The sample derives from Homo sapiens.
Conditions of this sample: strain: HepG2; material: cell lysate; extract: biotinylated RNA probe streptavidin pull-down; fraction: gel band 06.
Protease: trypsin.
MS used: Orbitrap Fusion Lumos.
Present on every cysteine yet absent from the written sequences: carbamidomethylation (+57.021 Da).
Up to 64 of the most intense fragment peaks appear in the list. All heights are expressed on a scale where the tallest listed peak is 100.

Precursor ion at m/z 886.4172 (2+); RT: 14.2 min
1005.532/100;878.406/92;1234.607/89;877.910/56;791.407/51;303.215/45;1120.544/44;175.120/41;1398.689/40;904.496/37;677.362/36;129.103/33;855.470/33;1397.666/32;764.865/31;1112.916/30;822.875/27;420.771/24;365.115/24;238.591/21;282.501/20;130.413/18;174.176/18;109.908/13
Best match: KDMYNDTLNGSTEKR (high, 99%)
Chemical formula: C72H118N22O28S; Monoisotopic mass: 1770.8207 Da; Matched intensity: 68%; Protein's organism: Homo sapiens; Order not shown by the fragments: K1-D2, G10-E13
Annotation:
y1: 175.120
y2: 303.215
y6: 677.362
y13++: 764.865
y7: 791.407
parent-NH3++: 877.910
parent-NH3++ iso1: 878.406
y8: 904.496
y9: 1005.532
y10: 1120.544
y11: 1234.607
y12: 1397.666